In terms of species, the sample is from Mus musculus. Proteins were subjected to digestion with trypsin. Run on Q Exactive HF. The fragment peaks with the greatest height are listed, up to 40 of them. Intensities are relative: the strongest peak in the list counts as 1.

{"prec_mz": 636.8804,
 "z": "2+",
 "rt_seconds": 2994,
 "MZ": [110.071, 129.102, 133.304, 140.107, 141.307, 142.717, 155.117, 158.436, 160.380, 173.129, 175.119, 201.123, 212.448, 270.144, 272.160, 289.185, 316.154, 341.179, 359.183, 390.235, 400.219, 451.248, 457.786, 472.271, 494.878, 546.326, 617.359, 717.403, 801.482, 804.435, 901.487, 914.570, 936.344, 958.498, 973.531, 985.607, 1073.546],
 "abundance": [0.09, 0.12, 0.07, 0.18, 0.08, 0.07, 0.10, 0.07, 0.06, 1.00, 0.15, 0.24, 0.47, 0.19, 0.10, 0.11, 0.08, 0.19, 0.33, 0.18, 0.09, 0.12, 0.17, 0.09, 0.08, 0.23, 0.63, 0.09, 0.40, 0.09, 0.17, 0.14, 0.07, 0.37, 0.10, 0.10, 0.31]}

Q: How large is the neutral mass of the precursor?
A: First m/z − 1.00728, then × 2: 1271.746 Da.

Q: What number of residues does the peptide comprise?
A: 13 residues long.

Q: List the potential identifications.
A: LSSALK(prop)AGVTAAK (prob. 90%)

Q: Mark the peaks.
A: y3 at 289.185; y4 at 390.235; y6 at 546.326; y7 at 617.359; y8 at 801.482; y9 at 914.570; y9²⁺ at 457.786; y10 at 985.607; b2 at 201.123; b5 at 472.271; y1-H2O at 129.102; y3-NH3 at 272.160; b3-H2O at 270.144; b4-H2O at 341.179; a2 at 173.129

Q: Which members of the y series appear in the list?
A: y3, y4, y6, y7, y8, y9 and y10.

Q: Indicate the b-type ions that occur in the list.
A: b2 and b5.

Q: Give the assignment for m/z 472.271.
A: For m/z 472.271, the assignment is b5: the first 5 residues (LSSAL), charge 1+.

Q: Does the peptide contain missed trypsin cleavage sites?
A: None present.